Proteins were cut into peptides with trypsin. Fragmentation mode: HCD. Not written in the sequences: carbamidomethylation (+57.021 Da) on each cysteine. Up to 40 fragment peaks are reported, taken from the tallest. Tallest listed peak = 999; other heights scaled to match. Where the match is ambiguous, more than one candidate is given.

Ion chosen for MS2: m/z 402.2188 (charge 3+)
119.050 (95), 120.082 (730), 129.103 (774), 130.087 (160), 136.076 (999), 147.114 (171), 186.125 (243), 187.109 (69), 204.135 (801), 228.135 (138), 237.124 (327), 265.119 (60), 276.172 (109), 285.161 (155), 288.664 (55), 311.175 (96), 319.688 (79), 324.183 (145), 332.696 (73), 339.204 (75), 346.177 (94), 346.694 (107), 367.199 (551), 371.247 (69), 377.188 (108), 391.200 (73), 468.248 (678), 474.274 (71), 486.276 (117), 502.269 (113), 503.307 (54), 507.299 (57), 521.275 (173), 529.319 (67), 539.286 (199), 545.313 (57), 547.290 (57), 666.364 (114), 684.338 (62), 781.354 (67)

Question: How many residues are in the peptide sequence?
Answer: 10 residues in total.

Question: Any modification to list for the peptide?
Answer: Nope.

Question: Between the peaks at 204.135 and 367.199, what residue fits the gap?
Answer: The residue matching the gap of 163.064 is tyrosine (Y), residue mass 163.063.

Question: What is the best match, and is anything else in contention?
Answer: FKLNYATYGK
Confidence: very strong

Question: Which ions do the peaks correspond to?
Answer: 120.082: imm(F), 129.103: y1-H2O, 130.087: y1-NH3, 136.076: imm(Y), 147.114: y1, 186.125: b3-H2O²⁺, 187.109: y2-NH3, 204.135: y2, 228.135: int LN, 237.124: int TY-CO, 265.119: int TY, 276.172: b2, 367.199: y3, 371.247: b3-H2O, 391.200: int LNY, 468.248: y4, 486.276: b4-NH3, 521.275: y5-H2O, 539.286: y5, 666.364: b5, 684.338: y6-H2O

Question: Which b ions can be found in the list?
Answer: b2 and b5.

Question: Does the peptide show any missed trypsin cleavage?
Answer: No cut occurred after K2, so the count is 1.